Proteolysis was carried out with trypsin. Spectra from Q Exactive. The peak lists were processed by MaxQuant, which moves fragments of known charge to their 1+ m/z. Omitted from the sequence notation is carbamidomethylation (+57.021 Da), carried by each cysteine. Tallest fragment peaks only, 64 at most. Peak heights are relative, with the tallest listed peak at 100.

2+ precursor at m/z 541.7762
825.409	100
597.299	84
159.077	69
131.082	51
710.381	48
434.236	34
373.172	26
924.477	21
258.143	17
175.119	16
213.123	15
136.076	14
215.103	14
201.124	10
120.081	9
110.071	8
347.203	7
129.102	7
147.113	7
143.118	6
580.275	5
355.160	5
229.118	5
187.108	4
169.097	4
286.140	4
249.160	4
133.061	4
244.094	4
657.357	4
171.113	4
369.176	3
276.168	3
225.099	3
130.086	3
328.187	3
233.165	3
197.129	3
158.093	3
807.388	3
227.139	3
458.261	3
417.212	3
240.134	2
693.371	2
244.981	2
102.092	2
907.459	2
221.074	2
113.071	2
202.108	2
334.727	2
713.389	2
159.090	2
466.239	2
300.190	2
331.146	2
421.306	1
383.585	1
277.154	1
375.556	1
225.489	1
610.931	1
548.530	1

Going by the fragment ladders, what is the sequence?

The precursor appears at m/z 541.7762 with charge 2+; its neutral mass is 1081.538 Da.

y-ion ladder, read starting at the C-terminus, from H2O plus a proton (19.018):
y1 175.119: +156.101 = R
y2 276.168: +101.049 = T
y3 347.203: +71.035 = A
y4 434.236: +87.033 = S
y5 597.299: +163.063 = Y
y6 710.381: +113.082 = L/I
y7 825.409: +115.028 = D
y8 924.477: +99.068 = V
What is left from the last y ion to MH+: 158.07 = a gap that fits A + S, or G + T (order open)

We read the b series from the N-terminus, starting from a proton (1.007):
b2 159.077: +158.070 = a gap that fits A + S, or G + T (order open)
b3 258.143: +99.066 = V
b4 373.172: +115.029 = D
b ion 807.388: +434.216 = a gap of unknown composition
Step from the last b ion to MH+ less water: 257.15 = a gap that fits E + K, or R + T (order open)

These steps get as far as [158.070 Da]VDLYSATR, leaving the gaps open. Mass does not tell L from I, so L stands for either.

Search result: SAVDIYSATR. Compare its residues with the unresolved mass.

The gap of 158.070 is SA, calculated 158.069.
Total: 1081.540 Da calculated, 1081.538 Da from the precursor.

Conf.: confident, 99%
What each peak is: a(2)+ (131.082), immonium Y (136.076), internal-AV-CO (143.118), y(1)-NH3+ (158.093), b(2)+ (159.077), internal-AV (171.113), y(1)+ (175.119), internal-VD-CO (187.108), internal-DI-CO (201.124), internal-VD (215.103), internal-DI (229.118), b(3)-H2O+ (240.134), internal-IY-CO (249.160), b(3)+ (258.143), y(2)+ (276.168), internal-IY (277.154), internal-AVD (286.140), internal-VDI (328.187), y(3)+ (347.203), b(4)-H2O+ (355.160), b(4)+ (373.172), y(4)-NH3+ (417.212), y(4)+ (434.236), y(5)-NH3+ (580.275), y(5)+ (597.299), y(6)+ (710.381), b(8)+ (807.388), y(7)+ (825.409), y(8)-NH3+ (907.459), y(8)+ (924.477)